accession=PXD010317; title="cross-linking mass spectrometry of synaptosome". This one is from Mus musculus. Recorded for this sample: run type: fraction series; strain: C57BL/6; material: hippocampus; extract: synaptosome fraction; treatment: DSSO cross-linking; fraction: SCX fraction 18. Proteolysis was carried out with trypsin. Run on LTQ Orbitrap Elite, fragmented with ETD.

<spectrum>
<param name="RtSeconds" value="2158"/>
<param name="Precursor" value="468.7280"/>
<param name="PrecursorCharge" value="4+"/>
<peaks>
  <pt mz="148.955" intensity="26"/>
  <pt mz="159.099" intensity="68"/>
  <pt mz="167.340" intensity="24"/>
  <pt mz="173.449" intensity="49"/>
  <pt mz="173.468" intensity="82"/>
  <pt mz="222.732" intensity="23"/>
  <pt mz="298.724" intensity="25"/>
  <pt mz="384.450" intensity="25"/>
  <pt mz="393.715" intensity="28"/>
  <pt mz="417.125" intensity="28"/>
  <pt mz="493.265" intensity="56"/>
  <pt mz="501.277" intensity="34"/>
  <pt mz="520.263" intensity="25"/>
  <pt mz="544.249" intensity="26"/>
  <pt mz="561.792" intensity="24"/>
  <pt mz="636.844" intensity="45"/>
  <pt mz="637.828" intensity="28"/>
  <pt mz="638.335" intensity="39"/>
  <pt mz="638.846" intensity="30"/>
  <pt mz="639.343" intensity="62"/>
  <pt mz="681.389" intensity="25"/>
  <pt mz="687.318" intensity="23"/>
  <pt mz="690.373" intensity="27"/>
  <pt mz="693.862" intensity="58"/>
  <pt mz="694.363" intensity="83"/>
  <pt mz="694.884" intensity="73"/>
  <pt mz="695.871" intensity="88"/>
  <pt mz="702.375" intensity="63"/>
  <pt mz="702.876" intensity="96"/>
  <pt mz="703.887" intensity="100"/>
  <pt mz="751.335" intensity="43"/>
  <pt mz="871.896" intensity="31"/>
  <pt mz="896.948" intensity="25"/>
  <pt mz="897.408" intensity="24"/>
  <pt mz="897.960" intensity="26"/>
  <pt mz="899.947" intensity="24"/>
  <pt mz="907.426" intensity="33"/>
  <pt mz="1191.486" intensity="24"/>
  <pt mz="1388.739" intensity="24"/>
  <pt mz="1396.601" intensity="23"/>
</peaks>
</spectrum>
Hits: {"EEM[Oxidation]AASVHAQREELQK": 0.90}
Elemental formula: C76H126N24O29S
Precursor error: -0.8 ppm
Protein match: Junction-mediating and -regulatory protein (Jmy, Q9QXM1)
Position in protein: 577-592
Taxon: Mus musculus
Precursor neutral mass: 1870.883 Da
Marked peaks: 493.265 z8++, 751.335 c7, 501.277 z4, 871.896 c15++, 393.715 z6++, 690.373 z12++, 544.249 c10++, 561.792 z9++